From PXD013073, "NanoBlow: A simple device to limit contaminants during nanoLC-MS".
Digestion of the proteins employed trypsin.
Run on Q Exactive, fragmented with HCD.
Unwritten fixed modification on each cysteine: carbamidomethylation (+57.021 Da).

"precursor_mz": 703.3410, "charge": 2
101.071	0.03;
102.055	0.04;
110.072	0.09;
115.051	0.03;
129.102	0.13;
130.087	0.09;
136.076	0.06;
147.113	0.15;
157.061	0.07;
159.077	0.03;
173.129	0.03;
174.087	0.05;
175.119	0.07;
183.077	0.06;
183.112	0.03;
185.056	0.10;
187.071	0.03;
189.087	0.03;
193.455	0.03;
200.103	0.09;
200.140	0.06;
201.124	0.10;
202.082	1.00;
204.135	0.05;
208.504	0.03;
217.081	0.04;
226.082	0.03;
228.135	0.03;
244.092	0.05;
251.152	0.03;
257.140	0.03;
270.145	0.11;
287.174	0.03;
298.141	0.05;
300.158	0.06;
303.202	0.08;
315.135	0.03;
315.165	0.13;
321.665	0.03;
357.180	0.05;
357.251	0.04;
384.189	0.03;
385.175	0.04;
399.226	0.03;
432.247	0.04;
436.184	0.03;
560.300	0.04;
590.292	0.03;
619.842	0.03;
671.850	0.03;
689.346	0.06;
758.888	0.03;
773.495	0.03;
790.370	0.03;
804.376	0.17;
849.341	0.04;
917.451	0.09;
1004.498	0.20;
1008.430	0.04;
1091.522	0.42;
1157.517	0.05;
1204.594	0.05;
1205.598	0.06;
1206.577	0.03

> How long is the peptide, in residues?
Number of residues: 13.

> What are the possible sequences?
* SNISSLDEQEGVK, 0.99

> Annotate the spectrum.
202.082,b2
1091.522,y10
1004.498,y9
804.376,y7
147.113,y1
129.102,y1-H2O
315.165,b3
201.124,int. IS
185.056,b2-NH3
917.451,y8
130.087,y1-NH3
303.202,y3
200.140,int. NI-CO
689.346,y6
1205.598,y11 M+1
1204.594,y11
174.087,a2
298.141,b3-NH3
385.175,b4-NH3
432.247,y4
102.055,imm. E
560.300,y5
228.135,int. NI
287.174,a3
384.189,b4-H2O
159.077,int. EG-CO
183.112,int. IS-H2O
173.129,int. IS-CO
187.071,int. EG
101.071,imm. Q

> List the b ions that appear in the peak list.
b2 and b3.